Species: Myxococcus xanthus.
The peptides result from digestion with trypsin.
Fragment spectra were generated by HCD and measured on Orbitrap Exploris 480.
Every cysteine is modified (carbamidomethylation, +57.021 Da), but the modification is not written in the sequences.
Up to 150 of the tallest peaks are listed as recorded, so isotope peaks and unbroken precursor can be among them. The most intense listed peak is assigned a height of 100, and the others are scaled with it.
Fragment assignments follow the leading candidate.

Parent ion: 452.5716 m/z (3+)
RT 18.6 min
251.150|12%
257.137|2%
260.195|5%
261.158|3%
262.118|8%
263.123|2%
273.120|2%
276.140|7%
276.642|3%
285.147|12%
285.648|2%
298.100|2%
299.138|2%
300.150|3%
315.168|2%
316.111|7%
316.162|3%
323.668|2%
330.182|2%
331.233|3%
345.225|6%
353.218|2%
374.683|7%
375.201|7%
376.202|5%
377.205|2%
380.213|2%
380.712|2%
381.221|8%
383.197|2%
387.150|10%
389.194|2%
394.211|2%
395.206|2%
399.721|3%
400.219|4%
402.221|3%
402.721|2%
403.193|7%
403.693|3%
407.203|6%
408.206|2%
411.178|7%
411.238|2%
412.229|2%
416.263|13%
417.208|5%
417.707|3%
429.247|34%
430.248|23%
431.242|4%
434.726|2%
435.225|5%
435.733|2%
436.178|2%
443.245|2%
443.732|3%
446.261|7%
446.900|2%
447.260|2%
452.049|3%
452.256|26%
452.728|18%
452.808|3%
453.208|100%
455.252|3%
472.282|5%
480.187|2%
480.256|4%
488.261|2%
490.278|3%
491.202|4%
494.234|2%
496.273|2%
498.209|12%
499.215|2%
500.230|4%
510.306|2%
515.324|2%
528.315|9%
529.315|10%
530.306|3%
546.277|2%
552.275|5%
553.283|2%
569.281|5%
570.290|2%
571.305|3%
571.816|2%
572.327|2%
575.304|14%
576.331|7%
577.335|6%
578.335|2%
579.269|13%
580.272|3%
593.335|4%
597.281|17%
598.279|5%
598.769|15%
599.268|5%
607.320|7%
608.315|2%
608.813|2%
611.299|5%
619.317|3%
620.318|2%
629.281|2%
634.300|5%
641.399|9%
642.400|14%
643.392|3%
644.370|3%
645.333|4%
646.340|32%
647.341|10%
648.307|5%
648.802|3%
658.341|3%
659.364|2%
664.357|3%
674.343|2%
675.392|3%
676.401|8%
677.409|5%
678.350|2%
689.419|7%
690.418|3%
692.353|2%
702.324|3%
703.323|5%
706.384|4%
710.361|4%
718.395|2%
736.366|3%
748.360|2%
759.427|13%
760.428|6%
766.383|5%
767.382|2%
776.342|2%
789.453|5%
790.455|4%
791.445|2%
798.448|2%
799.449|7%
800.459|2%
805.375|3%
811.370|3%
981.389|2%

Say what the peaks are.
260.20 -> y2 +IK, 331.23 -> y3 +A, 446.26 -> y4 +D, 575.30 -> y5 +E, 646.34 -> y6 +A, 323.67 -> y6 2+, 759.43 -> y7 +L, 380.21 -> y7 2+, 251.15 -> b2 +IH, 411.18 -> b3 +C, 498.21 -> b4 +S, 597.28 -> b5 +V, 299.14 -> b5 2+, 710.36 -> b6 +L, 579.27 -> b5-H2O, 692.35 -> b6-H2O, 569.28 -> a5, 446.90 -> prec-NH3 3+, 678.35 -> prec 2+, 298.10 -> int AED-H2O, 316.11 -> int AED, 387.15 -> int AEDA, 499.22 -> b4 isotope, 570.29 -> a5 isotope, 580.27 -> b5-H2O isotope, 598.28 -> b5 isotope, 647.34 -> y6 isotope, 760.43 -> y7 isotope

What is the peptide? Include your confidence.
IHCSVLAEDAIK (confidence 0.99)
Looks chimeric with: NFLVPQGK [z=2] - 262.12 -> b2, 375.20 -> b3, 429.25 -> y4, 528.32 -> y5, 641.40 -> y6